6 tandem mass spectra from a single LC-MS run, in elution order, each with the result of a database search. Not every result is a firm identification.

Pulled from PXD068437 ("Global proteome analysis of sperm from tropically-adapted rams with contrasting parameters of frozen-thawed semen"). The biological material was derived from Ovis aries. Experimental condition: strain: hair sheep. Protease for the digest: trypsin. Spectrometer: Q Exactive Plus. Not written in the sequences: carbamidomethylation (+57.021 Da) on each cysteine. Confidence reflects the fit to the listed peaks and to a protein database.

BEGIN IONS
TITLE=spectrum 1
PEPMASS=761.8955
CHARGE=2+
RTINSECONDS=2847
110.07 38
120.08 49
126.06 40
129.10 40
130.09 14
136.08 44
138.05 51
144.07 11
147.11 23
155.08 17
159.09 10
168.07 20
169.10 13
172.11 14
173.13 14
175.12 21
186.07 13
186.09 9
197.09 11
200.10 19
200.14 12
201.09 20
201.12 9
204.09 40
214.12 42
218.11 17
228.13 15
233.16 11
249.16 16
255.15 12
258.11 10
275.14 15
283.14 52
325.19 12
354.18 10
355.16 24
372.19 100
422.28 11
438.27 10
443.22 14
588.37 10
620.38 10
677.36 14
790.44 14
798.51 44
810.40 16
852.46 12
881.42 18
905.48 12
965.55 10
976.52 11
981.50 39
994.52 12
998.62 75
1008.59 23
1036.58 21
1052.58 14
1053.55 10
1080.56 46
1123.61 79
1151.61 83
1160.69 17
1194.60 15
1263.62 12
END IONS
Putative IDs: {"DQRPLLEEVAPGQA": "99%"}
Bonds covered: 7 of 13; From protein: Uncharacterized protein (IQCN, A0AC11ESG5); Observed mass: 1521.776 Da; Order not shown by the fragments: D1-R3, P4-E7, Q13-A14
Peak identities:
372.19  y4+
1151.61  b10+
1123.61  y11+
283.14  internal-PGQ
1080.56  b9+
981.50  b8+
355.16  y4-NH3+
201.09  y2-NH3+
200.10  y2-H2O+
218.11  y2+
275.14  y3+
1052.58  a9+
443.22  y5+
325.19  internal-VAPG
852.46  b7+
354.18  y4-H2O+
258.11  y3-NH3+

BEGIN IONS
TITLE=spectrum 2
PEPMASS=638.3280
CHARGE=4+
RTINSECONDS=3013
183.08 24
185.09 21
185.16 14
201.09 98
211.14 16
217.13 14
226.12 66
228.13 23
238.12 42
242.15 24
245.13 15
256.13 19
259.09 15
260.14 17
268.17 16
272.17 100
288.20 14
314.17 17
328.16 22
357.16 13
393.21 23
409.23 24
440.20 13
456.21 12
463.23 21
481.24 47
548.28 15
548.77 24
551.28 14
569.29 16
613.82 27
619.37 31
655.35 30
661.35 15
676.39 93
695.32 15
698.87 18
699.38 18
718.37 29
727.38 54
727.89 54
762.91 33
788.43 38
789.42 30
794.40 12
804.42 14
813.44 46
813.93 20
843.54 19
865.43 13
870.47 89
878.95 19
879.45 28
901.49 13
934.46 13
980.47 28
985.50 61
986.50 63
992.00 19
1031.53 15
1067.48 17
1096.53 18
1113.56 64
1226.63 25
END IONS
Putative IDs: {"EAIPSAPQMTAGGLIQN(+0.98)GHGPLHPR": "98%"}
Bonds covered: 16 of 24; From protein: Uncharacterized protein (IQCN, A0AC11ESG5); Observed mass: 2549.283 Da; Order not shown by the fragments: E1-A2, P4-A6, P7-Q8, M9-T10, G13-L14, P21-L22, P24-R25
Peak identities:
272.17  y2+
201.09  b2+
676.39  y6+
870.47  y8+
226.12  internal-PQ
1113.56  y10+
986.50  y9+ isotope
985.50  y9+
727.89  y14++ isotope
727.38  y14++
481.24  internal-PSAPQ
813.44  y7+
238.12  internal-PSA-H2O
762.91  y15++
619.37  y5+
879.45  y17++ isotope
613.82  y11++
1226.63  y11+
548.77  y10-NH3++
242.15  internal-IQ
183.08  b2-H2O+
409.23  y3+
393.21  b4-H2O+
228.13  internal-GGL
185.09  internal-PS
878.95  y17++
256.13  internal-PSA
699.38  y13++ isotope
1096.53  y10-NH3+
698.87  y13++
314.17  b3+
211.14  internal-IP
268.17  internal-GPL
569.29  b6+
661.35  y19+++
804.42  y16-H2O++
551.28  b6-H2O+
934.46  y18-NH3++
794.40  b8+

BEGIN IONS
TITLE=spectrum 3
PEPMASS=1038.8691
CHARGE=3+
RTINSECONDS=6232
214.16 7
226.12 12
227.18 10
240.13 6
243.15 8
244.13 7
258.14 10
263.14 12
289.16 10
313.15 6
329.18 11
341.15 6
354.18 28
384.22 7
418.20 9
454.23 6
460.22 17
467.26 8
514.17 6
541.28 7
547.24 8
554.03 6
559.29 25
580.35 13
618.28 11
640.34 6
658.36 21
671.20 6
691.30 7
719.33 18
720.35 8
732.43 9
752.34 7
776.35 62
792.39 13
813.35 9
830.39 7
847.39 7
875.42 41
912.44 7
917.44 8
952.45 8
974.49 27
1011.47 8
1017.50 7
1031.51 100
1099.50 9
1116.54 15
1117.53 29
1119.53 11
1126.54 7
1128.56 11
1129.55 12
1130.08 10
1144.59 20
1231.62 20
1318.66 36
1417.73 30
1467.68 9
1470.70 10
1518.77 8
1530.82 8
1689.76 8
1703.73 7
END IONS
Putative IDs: {"SGLAMVVN(+0.98)GSAEPGAQLLVSSIGVVGTAEENR isolated at M+1": "90%"}
Bonds covered: 23 of 31; Observed mass: 3113.585 Da (M+1 peak); Order not shown by the fragments: S1-L3, N8-G9, A11-E12, P13-Q16, N31-R32
Peak identities:
1031.51  y10+
776.35  y7+
875.42  y8+
1318.66  y13+
1417.73  y14+
1117.53  b12+
354.18  internal-PGAQ
974.49  y9+
559.29  b6+
658.36  b7+
1144.59  y11+
1231.62  y12+
719.33  y6+
460.22  b5+
580.35  internal-PGAQLL
226.12  internal-PGA
329.18  b4+
618.28  y5+
1470.70  b16+
289.16  y2+
258.14  b3+
227.18  internal-LL
418.20  y3+
1099.50  b12-H2O+
547.24  y4+
917.44  b10+
1530.82  y15+
467.26  internal-PGAQL
541.28  b6-H2O+
830.39  b9+
640.34  b7-H2O+
240.13  b3-H2O+

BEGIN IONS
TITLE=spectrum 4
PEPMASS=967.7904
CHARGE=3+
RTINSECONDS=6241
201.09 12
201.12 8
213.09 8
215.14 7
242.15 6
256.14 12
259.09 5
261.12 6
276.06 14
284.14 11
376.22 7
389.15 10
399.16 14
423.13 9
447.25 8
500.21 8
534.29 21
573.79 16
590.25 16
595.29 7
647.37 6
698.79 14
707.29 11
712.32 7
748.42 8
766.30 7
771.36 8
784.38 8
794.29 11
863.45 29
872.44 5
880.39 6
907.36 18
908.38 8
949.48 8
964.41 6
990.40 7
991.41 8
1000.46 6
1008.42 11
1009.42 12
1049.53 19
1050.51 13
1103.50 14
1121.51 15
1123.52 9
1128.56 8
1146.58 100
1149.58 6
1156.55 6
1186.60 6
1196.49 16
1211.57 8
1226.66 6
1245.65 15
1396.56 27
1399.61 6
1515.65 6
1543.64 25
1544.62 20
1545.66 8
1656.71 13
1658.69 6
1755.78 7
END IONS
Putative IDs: {"AEGN(-17.03)GNMHITLCDFIVPWDTLSATQK": "35%", "AEGNGN(-17.03)MHITLCDFIVPWDTLSATQK": "35%", "something unlisted": "30%"}
Same sequence; the site is what is uncertain.
Observed mass: 2900.349 Da
Peak identities for the leading candidate:
1146.58  y10+
863.45  y8+
1396.56  b13+
1543.64  b14+
534.29  y5+
1049.53  y9+
907.36  b9+
573.79  y10++
1121.51  b11+
1245.65  y11+
698.79  b13++
399.16  internal-PWD
1103.50  b11-H2O+
276.06  internal-CD
1656.71  b15+
1009.42  b10+ isotope
201.09  b2+
256.14  internal-PW-CO
794.29  b8+
284.14  internal-PW
1008.42  b10+
389.15  internal-LCD
423.13  internal-CDF
748.42  y7+
201.12  internal-LS
1128.56  y10-H2O+
991.41  b10-H2O+ isotope
500.21  internal-PWDT
447.25  y4+
990.40  b10-H2O+
1755.78  b16+
376.22  y3+
215.14  internal-IT
766.30  a8+
647.37  y6+

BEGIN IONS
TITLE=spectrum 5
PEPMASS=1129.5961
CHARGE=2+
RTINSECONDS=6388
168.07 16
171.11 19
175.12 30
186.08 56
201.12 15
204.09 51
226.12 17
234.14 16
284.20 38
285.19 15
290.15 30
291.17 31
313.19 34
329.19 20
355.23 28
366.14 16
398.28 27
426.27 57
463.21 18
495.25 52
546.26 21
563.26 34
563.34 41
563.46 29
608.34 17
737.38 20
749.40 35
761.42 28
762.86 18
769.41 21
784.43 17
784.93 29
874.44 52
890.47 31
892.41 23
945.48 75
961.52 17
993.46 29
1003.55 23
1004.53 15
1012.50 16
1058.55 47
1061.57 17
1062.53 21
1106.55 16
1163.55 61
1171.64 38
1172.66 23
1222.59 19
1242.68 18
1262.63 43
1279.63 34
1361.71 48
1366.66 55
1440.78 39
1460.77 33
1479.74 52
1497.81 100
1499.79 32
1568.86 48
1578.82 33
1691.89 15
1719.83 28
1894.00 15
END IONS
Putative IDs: {"TLYGEIVLSGGTTLFQGLDDR isolated at M+3": "90%"}
Bonds covered: 8 of 20; From protein: Actin related protein T2 (ACTRT2, A0AC11D443); Observed mass: 2257.178 Da (M+3 peak); Order not shown by the fragments: T1-E5, G11-D19
Peak identities:
945.48  y8-H2O+
1366.66  y13+
1479.74  y14+
1279.63  y12+
1578.82  y15+
175.12  y1+
290.15  y2+
546.26  b5-H2O+
1222.59  y11+
1012.50  y19-NH3++
1691.89  y16+

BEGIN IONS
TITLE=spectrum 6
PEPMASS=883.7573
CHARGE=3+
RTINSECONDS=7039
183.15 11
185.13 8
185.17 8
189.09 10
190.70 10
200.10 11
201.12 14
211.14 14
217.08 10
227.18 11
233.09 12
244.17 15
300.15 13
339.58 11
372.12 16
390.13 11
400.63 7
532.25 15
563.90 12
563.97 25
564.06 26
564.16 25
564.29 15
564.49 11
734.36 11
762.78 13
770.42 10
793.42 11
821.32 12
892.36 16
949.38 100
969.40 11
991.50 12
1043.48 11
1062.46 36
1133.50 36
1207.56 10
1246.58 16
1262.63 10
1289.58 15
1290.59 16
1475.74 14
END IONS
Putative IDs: {"EMELTSGELALDILALGACENQDR isolated at M+1": "90%"}
Bonds covered: 9 of 23; Observed mass: 2648.250 Da (M+1 peak); Order not shown by the fragments: E1-E3, L4-D12, C19-E20, N21-R24
Peak identities:
949.38  y8+
1062.46  y9+
1133.50  y10+
372.12  b3-H2O+
1290.59  b12+ isotope
1246.58  y11+
892.36  y7+
1289.58  b12+
532.25  y4+
300.15  internal-GEL
821.32  y6+
233.09  a2+
227.18  internal-IL
390.13  b3+
189.09  internal-TS
185.13  internal-LA